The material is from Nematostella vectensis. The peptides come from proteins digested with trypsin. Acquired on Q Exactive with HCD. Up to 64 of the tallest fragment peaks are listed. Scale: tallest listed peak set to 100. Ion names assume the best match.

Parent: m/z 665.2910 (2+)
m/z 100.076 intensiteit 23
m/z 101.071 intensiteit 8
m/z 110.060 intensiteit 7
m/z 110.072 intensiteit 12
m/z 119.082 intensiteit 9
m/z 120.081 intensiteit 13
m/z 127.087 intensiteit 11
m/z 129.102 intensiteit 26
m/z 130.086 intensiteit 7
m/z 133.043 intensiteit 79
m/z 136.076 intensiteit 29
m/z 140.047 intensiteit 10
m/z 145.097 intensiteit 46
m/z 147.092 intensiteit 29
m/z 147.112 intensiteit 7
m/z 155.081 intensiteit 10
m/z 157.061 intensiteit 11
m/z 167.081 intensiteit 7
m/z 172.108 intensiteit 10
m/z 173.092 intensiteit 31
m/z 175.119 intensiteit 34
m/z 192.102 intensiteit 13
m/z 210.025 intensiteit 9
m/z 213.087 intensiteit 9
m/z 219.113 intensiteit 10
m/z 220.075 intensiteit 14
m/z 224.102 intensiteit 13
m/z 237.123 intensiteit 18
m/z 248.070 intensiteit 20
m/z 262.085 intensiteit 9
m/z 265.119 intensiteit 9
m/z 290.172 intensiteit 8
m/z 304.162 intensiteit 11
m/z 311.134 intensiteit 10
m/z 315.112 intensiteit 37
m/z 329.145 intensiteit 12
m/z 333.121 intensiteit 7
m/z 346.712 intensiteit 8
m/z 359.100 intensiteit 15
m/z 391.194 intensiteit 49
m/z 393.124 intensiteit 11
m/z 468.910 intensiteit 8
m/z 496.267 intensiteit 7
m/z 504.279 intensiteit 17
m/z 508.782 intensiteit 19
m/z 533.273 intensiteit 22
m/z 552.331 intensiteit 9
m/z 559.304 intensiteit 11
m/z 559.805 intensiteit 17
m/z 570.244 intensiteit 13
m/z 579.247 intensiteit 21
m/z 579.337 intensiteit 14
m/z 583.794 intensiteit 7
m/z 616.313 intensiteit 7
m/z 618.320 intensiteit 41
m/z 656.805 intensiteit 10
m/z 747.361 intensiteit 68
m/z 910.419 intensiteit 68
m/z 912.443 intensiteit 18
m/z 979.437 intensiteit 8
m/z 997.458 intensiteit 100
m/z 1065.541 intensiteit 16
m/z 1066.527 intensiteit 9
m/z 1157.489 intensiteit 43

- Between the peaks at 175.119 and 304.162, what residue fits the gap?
  Peak-to-peak difference 129.043; matches glutamate (E), residue mass 129.043.

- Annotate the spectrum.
  y(1) +R 175.119
y(2) +E 304.162
y(3) +S 391.194
y(4) +L 504.279
y(5) +N 618.320
y(6) +E 747.361
y(7) +Y 910.419
y(8) +S 997.458
y(9) +C[Carbamidomethyl] 1157.489
y(9)^2 579.247
b(2) +AT 173.092
b(3) +C[Carbamidomethyl] 333.121
y(9)-H2O^2 570.244
b(2)-H2O 155.081
b(3)-H2O 315.112
a(2) 145.097
int C[Carbamidomethyl]S-CO 220.075
int C[Carbamidomethyl]S 248.070
int TC[Carbamidomethyl] 262.085
immonium C(cam) 133.043
immonium Y 136.076

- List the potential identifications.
  ATC[Carbamidomethyl]SYENLSER, 99%

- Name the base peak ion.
  m/z 997.458 is labelled y(8), which refers to the last 8 residues (SYENLSER), charge 1+.

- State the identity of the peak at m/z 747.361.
  What appears at m/z 747.361 is y(6), namely the last 6 residues (ENLSER), charge 1+.

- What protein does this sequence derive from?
  DNA polymerase delta subunit 2 (NEMVEDRAFT_v1g244660, A7SEA6), residues 39 to 49.